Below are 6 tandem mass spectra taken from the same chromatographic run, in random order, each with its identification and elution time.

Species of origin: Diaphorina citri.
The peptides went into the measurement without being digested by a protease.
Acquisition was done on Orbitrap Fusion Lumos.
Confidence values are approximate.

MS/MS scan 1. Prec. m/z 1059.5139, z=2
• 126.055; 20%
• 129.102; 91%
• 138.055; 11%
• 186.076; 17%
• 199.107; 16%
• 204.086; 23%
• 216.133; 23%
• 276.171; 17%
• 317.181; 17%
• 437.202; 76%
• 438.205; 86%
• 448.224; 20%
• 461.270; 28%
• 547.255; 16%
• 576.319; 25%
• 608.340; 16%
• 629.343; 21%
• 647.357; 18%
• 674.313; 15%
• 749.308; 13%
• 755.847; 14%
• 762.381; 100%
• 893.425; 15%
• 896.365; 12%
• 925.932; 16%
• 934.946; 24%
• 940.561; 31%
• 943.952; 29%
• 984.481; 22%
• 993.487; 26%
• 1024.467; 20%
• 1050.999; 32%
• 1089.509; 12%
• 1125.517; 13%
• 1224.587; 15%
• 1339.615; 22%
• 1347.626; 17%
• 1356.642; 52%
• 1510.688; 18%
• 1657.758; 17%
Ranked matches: {"SKTMKADPSGSQEYFKTVN": 0.99}
Marked peaks:
• 126.055; 20% = unknown
• 129.102; 91% = unknown
• 138.055; 11% = unknown
• 186.076; 17% = unknown
• 199.107; 16% = b2-17
• 204.086; 23% = unknown
• 216.133; 23% = b2
• 276.171; 17% = int(FK)
• 317.181; 17% = b3
• 437.202; 76% = unknown
• 438.205; 86% = unknown
• 448.224; 20% = b4
• 461.270; 28% = y4
• 547.255; 16% = unknown
• 576.319; 25% = b5
• 608.340; 16% = y5
• 629.343; 21% = b6-18
• 647.357; 18% = b6
• 674.313; 15% = b13^2
• 749.308; 13% = unknown
• 755.847; 14% = b14^2
• 762.381; 100% = b7
• 893.425; 15% = b16^2
• 896.365; 12% = unknown
• 925.932; 16% = unknown
• 934.946; 24% = b17-18^2
• 940.561; 31% = unknown
• 943.952; 29% = b17^2
• 984.481; 22% = b18-18^2
• 993.487; 26% = b18^2
• 1024.467; 20% = unknown
• 1050.999; 32% = precursor-17^2
• 1089.509; 12% = unknown
• 1125.517; 13% = unknown
• 1224.587; 15% = unknown
• 1339.615; 22% = y12-17
• 1347.626; 17% = b13
• 1356.642; 52% = y12
• 1510.688; 18% = b14
• 1657.758; 17% = b15
Recorded at 24.1 min

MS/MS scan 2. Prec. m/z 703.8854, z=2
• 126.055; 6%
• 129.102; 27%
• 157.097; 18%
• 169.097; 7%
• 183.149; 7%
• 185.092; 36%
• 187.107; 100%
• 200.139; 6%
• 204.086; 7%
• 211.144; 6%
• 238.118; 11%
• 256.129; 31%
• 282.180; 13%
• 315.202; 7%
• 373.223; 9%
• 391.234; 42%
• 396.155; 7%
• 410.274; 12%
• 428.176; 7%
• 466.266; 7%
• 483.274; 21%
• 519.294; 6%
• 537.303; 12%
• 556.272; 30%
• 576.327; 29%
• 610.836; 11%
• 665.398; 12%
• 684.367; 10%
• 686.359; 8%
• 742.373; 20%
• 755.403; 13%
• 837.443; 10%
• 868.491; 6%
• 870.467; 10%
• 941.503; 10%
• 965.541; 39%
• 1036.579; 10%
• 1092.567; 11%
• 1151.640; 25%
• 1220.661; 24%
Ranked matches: {"SPAPLAKPTNDKPA": 0.99}
Marked peaks:
• 126.055; 6% = unknown
• 129.102; 27% = unknown
• 157.097; 18% = a2
• 169.097; 7% = y2-18
• 183.149; 7% = int(PL-28)
• 185.092; 36% = b2
• 187.107; 100% = y2
• 200.139; 6% = int(AK)
• 204.086; 7% = unknown
• 211.144; 6% = int(PL)
• 238.118; 11% = b3-18
• 256.129; 31% = b3
• 282.180; 13% = int(APL)
• 315.202; 7% = y3
• 373.223; 9% = unknown
• 391.234; 42% = unknown
• 396.155; 7% = unknown
• 410.274; 12% = int(PLAK)
• 428.176; 7% = int(PTND)
• 466.266; 7% = b5
• 483.274; 21% = unknown
• 519.294; 6% = b6-18
• 537.303; 12% = b6
• 556.272; 30% = int(PTNDK)
• 576.327; 29% = y11^2
• 610.836; 11% = b12^2
• 665.398; 12% = b7
• 684.367; 10% = unknown
• 686.359; 8% = unknown
• 742.373; 20% = y7
• 755.403; 13% = unknown
• 837.443; 10% = unknown
• 868.491; 6% = unknown
• 870.467; 10% = y8
• 941.503; 10% = y9
• 965.541; 39% = unknown
• 1036.579; 10% = y10-18
• 1092.567; 11% = b11
• 1151.640; 25% = y11
• 1220.661; 24% = b12
Recorded at 18.6 min

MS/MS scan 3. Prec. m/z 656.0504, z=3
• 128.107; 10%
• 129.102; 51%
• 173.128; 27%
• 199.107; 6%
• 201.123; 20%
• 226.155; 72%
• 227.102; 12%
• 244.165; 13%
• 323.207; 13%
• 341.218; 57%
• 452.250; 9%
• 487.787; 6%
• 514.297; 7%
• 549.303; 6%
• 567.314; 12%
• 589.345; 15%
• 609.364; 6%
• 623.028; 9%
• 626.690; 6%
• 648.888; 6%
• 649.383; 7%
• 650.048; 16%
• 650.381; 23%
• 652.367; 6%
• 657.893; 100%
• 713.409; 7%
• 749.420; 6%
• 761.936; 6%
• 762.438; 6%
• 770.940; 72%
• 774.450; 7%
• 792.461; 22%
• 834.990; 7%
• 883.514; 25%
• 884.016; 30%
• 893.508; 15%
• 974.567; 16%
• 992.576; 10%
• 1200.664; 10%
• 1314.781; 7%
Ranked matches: {"VTPKPEPPKVTPKPEPPK": 0.99}
Marked peaks:
• 128.107; 10% = unknown
• 129.102; 51% = y1-18
• 173.128; 27% = a2
• 199.107; 6% = int(TP)
• 201.123; 20% = b2
• 226.155; 72% = y2-18
• 227.102; 12% = int(PE)
• 244.165; 13% = y2
• 323.207; 13% = y3-18
• 341.218; 57% = y3
• 452.250; 9% = y4-18
• 487.787; 6% = b9^2
• 514.297; 7% = unknown
• 549.303; 6% = y5-18
• 567.314; 12% = y5
• 589.345; 15% = y16^3
• 609.364; 6% = y11^2
• 623.028; 9% = y17^3
• 626.690; 6% = unknown
• 648.888; 6% = y12-18^2
• 649.383; 7% = y12-17^2
• 650.048; 16% = precursor-18^3
• 650.381; 23% = precursor-17^3
• 652.367; 6% = b6
• 657.893; 100% = y12^2
• 713.409; 7% = y13-18^2
• 749.420; 6% = b7
• 761.936; 6% = y14-18^2
• 762.438; 6% = y14-18^2 isotope
• 770.940; 72% = y14^2
• 774.450; 7% = y7-18
• 792.461; 22% = y7
• 834.990; 7% = y15^2
• 883.514; 25% = y16^2
• 884.016; 30% = y16^2 isotope
• 893.508; 15% = y8
• 974.567; 16% = b9
• 992.576; 10% = y9
• 1200.664; 10% = unknown
• 1314.781; 7% = y12
Recorded at 21.0 min

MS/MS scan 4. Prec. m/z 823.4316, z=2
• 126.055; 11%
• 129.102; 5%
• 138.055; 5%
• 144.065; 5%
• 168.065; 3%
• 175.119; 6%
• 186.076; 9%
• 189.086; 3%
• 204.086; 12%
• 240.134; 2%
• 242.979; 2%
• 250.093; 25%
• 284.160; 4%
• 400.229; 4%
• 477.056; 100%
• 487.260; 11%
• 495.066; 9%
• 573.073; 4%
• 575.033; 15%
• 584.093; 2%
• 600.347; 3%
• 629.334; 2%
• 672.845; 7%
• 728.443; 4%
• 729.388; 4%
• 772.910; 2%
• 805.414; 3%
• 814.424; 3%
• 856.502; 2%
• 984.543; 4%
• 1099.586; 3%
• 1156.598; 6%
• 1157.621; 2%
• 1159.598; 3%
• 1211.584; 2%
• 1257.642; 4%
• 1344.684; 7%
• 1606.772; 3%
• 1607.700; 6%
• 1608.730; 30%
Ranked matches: {"TSISTGDQQKISPQR": 0.99}
Marked peaks:
• 126.055; 11% = unknown
• 129.102; 5% = unknown
• 138.055; 5% = unknown
• 144.065; 5% = unknown
• 168.065; 3% = unknown
• 175.119; 6% = y1
• 186.076; 9% = unknown
• 189.086; 3% = b2
• 204.086; 12% = unknown
• 240.134; 2% = unknown
• 242.979; 2% = unknown
• 250.093; 25% = unknown
• 284.160; 4% = b3-18
• 400.229; 4% = y3
• 477.056; 100% = unknown
• 487.260; 11% = y4
• 495.066; 9% = unknown
• 573.073; 4% = unknown
• 575.033; 15% = unknown
• 584.093; 2% = unknown
• 600.347; 3% = y5
• 629.334; 2% = y11^2
• 672.845; 7% = y12^2
• 728.443; 4% = y6
• 729.388; 4% = y13^2
• 772.910; 2% = y14^2
• 805.414; 3% = unknown
• 814.424; 3% = precursor-18^2
• 856.502; 2% = y7
• 984.543; 4% = y8
• 1099.586; 3% = y9
• 1156.598; 6% = y10
• 1157.621; 2% = unknown
• 1159.598; 3% = b11
• 1211.584; 2% = unknown
• 1257.642; 4% = y11
• 1344.684; 7% = y12
• 1606.772; 3% = unknown
• 1607.700; 6% = unknown
• 1608.730; 30% = unknown
Recorded at 18.6 min

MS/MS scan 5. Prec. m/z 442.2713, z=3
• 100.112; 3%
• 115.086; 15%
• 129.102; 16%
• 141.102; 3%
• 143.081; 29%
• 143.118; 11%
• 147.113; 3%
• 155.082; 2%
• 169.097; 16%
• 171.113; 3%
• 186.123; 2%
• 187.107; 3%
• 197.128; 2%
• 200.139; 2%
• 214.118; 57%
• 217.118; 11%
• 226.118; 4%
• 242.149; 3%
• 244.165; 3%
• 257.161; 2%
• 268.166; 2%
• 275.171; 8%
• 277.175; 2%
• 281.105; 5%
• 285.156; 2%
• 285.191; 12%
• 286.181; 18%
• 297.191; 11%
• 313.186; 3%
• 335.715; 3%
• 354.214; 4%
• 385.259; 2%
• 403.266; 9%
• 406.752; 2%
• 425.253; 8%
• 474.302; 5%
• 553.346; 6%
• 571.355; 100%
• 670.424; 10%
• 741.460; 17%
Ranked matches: {"KGAKGAAAAPVKGAK": 0.99}
Marked peaks:
• 100.112; 3% = unknown
• 115.086; 15% = unknown
• 129.102; 16% = y1-18
• 141.102; 3% = unknown
• 143.081; 29% = unknown
• 143.118; 11% = unknown
• 147.113; 3% = y1
• 155.082; 2% = unknown
• 169.097; 16% = b2-17
• 171.113; 3% = unknown
• 186.123; 2% = b2
• 187.107; 3% = unknown
• 197.128; 2% = unknown
• 200.139; 2% = y2-18
• 214.118; 57% = unknown
• 217.118; 11% = unknown
• 226.118; 4% = unknown
• 242.149; 3% = unknown
• 244.165; 3% = unknown
• 257.161; 2% = b3
• 268.166; 2% = unknown
• 275.171; 8% = y3
• 277.175; 2% = unknown
• 281.105; 5% = unknown
• 285.156; 2% = unknown
• 285.191; 12% = unknown
• 286.181; 18% = unknown
• 297.191; 11% = unknown
• 313.186; 3% = unknown
• 335.715; 3% = y7^2
• 354.214; 4% = unknown
• 385.259; 2% = b4
• 403.266; 9% = y4
• 406.752; 2% = y9^2
• 425.253; 8% = b5-17
• 474.302; 5% = unknown
• 553.346; 6% = unknown
• 571.355; 100% = unknown
• 670.424; 10% = y7
• 741.460; 17% = y8
Recorded at 12.0 min

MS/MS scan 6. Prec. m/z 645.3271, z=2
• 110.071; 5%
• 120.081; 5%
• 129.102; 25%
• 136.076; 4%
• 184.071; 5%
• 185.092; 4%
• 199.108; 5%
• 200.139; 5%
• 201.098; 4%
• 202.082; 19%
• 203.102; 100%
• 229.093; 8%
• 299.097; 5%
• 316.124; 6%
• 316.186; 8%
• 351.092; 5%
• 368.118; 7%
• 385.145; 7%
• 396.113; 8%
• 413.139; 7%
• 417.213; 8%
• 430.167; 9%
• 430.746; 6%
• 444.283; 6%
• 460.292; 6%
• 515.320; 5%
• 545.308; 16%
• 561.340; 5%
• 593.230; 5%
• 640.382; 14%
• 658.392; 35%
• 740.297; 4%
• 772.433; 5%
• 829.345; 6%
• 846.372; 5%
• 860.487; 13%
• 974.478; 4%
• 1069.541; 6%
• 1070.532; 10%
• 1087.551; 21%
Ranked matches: {"SNNNPTFAKLPS": 0.99}
Marked peaks:
• 110.071; 5% = unknown
• 120.081; 5% = Imm-F
• 129.102; 25% = unknown
• 136.076; 4% = unknown
• 184.071; 5% = b2-18
• 185.092; 4% = y2-18
• 199.108; 5% = int(PT)
• 200.139; 5% = int(AK)
• 201.098; 4% = int(NN-28)
• 202.082; 19% = b2
• 203.102; 100% = y2
• 229.093; 8% = int(NN)
• 299.097; 5% = b3-17
• 316.124; 6% = b3
• 316.186; 8% = y3
• 351.092; 5% = unknown
• 368.118; 7% = unknown
• 385.145; 7% = unknown
• 396.113; 8% = unknown
• 413.139; 7% = b4-17
• 417.213; 8% = int(PTFA)
• 430.167; 9% = b4
• 430.746; 6% = y8^2
• 444.283; 6% = y4
• 460.292; 6% = int(FAKL)
• 515.320; 5% = y5
• 545.308; 16% = int(PTFAK)
• 561.340; 5% = unknown
• 593.230; 5% = unknown
• 640.382; 14% = unknown
• 658.392; 35% = int(PTFAKL)
• 740.297; 4% = unknown
• 772.433; 5% = unknown
• 829.345; 6% = b8-17
• 846.372; 5% = b8
• 860.487; 13% = y8
• 974.478; 4% = unknown
• 1069.541; 6% = b10-18
• 1070.532; 10% = b10-17
• 1087.551; 21% = b10
Recorded at 29.2 min